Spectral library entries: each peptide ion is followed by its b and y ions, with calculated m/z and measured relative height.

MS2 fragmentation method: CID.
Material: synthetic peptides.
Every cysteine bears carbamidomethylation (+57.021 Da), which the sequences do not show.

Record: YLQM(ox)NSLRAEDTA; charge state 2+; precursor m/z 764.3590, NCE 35
1438.6631   0.1 = b12
1364.6475   0.2 = y12
1337.6155   8.3 = b11
1251.5634   4.4 = y11
1222.5885   27.0 = b10
1123.5048   10.2 = y10
1093.5459   15.0 = b9
1022.5088   21.1 = b8
976.4694   8.0 = y9
866.4077   6.2 = b7
862.4265   7.1 = y8
775.3945   5.5 = y7
753.3236   1.9 = b6
719.8352   100.0 = b12++
682.8274   4.0 = y12++
669.3113   66.9 = b11++
666.2916   4.6 = b5
662.3104   19.3 = y6
626.2853   26.9 = y11++
611.7979   30.9 = b10++
562.2560   0.8 = y10++
552.2487   4.1 = b4
547.2766   7.7 = b9++
511.7580   3.4 = b8++
506.2093   5.2 = y5
435.1722   2.0 = y4
431.7169   0.2 = y8++
405.2133   3.5 = b3
388.2009   0.2 = y7++
331.6588   0.1 = y6++
306.1296   2.9 = y3
277.1547   2.8 = b2

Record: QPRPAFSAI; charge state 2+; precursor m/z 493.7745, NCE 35
858.4832   1.9 = y8
855.4471   20.4 = b8
784.4100   7.6 = b7
761.4304   1.7 = y7
697.3780   10.5 = b6
605.3293   6.7 = y6
550.3096   3.9 = b5
437.2395   100.0 = y4
429.7452   4.3 = y8++
428.2272   89.8 = b8++
382.2197   3.2 = b3
381.2189   5.4 = y7++
349.1927   2.2 = b6++
290.1711   33.3 = y3
240.1399   1.3 = b4++
226.1186   2.0 = b2
203.1390   22.6 = y2
132.1019   0.1 = y1

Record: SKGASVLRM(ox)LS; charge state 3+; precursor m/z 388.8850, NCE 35
949.5135   0.1 = y9
799.4785   0.1 = b8
734.4229   0.1 = y6
643.3774   0.4 = b7
635.3545   6.9 = y5
539.3079   1.1 = y10++
530.3026   100.0 = b10++
530.2933   100.0 = b6
522.2704   10.3 = y4
473.7606   20.0 = b9++
431.2249   2.2 = b5
411.2311   0.1 = y7++
400.2429   3.0 = b8++
367.7151   10.2 = y6++
366.1693   1.3 = y3
344.1928   0.6 = b4
322.1923   6.0 = b7++
318.1809   9.7 = y5++
273.1557   0.1 = b3
265.6503   3.3 = b6++
261.6389   0.7 = y4++
219.1339   1.3 = y2
216.1343   2.8 = b2
216.1161   2.8 = b5++

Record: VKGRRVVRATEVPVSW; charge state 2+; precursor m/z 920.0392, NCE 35
1398.7852   30.6 = y12
1351.8281   1.1 = b12
1252.7596   13.7 = b11
1242.6841   28.0 = y11
1143.6157   9.4 = y10
1123.7170   2.7 = b10
1044.5472   9.4 = y9
1022.6694   1.7 = b9
951.6323   14.1 = b8
888.4462   19.9 = y8
870.5050   20.9 = y15++
817.9943   100.0 = b15++
806.4575   60.3 = y14++
795.5312   26.5 = b7
777.9468   36.0 = y13++
774.4783   24.5 = b14++
724.9440   4.1 = b13++
716.3614   42.5 = y6
699.8962   19.9 = y12++
696.4628   5.0 = b6
676.4177   32.7 = b12++
626.8835   52.1 = b11++
597.3943   41.5 = b5
587.3188   27.6 = y5
572.3115   2.5 = y10++
488.2504   36.5 = y4
476.3198   15.0 = b8++
441.2932   26.0 = b4
391.1976   0.8 = y3
292.1292   9.2 = y2

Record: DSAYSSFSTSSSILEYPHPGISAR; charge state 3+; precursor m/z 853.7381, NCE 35
1725.7490   0.5 = b16
1562.6857   5.1 = b15
1526.7961   0.5 = y14
1439.7642   0.3 = y13
1433.6431   1.0 = b14
1352.7321   0.2 = y12
1320.5590   1.2 = b13
1239.6481   2.0 = y11
1207.4750   0.4 = b12
1179.0741   11.6 = y22++
1157.5292   0.3 = b22++
1143.5555   65.1 = y21++
1126.5640   4.6 = y10
1120.4429   2.2 = b11
1114.0132   0.2 = b21++
1057.4711   0.9 = b20++
1033.4109   2.3 = b10
1018.5078   82.2 = y19++
997.5214   6.8 = y9
980.4340   1.7 = b18++
974.9918   75.2 = y18++
946.3788   3.2 = b9
901.4576   100.0 = y17++
857.9416   1.9 = y16++
845.3312   6.0 = b8
834.4581   10.0 = y8
807.4177   35.2 = y15++
763.9017   27.7 = y14++
758.2991   9.7 = b7
737.4053   1.4 = y7
720.3857   25.0 = y13++
676.8697   4.7 = y12++
620.3276   13.3 = y11++
611.2308   5.2 = b6
600.3464   9.5 = y6
563.7856   6.1 = y10++
524.1987   6.6 = b5
503.2936   1.3 = y5
499.2643   14.1 = y9++
446.2722   0.1 = y4
437.1667   10.7 = b4
417.7327   3.8 = y8++
369.2063   3.3 = y7++
333.1881   0.9 = y3
300.6768   0.6 = y6++
274.1034   3.0 = b3